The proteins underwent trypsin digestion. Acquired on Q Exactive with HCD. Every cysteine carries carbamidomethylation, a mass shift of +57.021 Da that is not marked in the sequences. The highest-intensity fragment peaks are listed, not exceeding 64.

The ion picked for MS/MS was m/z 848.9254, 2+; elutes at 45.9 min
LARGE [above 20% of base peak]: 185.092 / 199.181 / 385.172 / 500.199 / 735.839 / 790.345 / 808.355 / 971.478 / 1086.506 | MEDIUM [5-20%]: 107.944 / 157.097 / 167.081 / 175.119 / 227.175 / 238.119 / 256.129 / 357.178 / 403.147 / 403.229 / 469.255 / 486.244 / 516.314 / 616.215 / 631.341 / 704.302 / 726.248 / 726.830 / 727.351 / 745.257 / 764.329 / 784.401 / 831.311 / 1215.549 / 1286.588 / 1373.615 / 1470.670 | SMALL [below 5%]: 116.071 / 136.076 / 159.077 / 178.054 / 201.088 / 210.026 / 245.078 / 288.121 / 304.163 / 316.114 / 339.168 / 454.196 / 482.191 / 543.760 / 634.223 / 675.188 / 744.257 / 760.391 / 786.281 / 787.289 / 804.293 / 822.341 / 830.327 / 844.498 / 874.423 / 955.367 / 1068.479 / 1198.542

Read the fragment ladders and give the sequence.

The neutral mass calculated from the precursor m/z 848.9254 and charge 2+ is 1695.836 Da.

Reading the y ions from the C-terminus, with water plus a proton (19.018) as the start:
y1 175.119: +156.101 = R
y2 304.163: +129.044 = E
y3 403.229: +99.066 = V
y4 516.314: +113.085 = L/I
y5 631.341: +115.027 = D
y7 874.423: +243.082 = a gap that could be D + Q, or E + N, or G + W
y8 971.478: +97.055 = P
y9 1086.506: +115.028 = D
y10 1215.549: +129.043 = E
y11 1286.588: +71.039 = A
y12 1373.615: +87.027 = S
y13 1470.670: +97.055 = P
From the last y ion to the intact peptide (MH+): 226.17 = tentatively L/I + L/I

Together the steps give [gap 226.17]PSAEDP[gap 243.082]DLVER, with each open stretch written as its mass. Leu and Ile weigh the same, so both are written L.

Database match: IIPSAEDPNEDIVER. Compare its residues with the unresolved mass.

Gap 226.17 -> II (226.168)
Gap 243.082 -> NE (243.086)
Peptide mass: 1695.832 Da (calculated).

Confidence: 0.99
Annotated peaks:
157.097	internal PS-CO
159.077	internal SA
167.081	internal PS-H2O
175.119	y1
185.092	internal PS
199.181	a2
201.088	internal AE
227.175	b2
238.119	internal PSA-H2O
245.078	internal ED
256.129	internal PSA
288.121	internal SAE
304.163	y2
316.114	internal AED
385.172	internal PSAE
403.147	internal SAED
403.229	y3
486.244	y8++
500.199	internal PSAED
516.314	y4
543.760	y9++
631.341	y5
726.830	y13-H2O++
735.839	y13++
874.423	y7
971.478	y8
1086.506	y9
1215.549	y10
1286.588	y11
1373.615	y12
1470.670	y13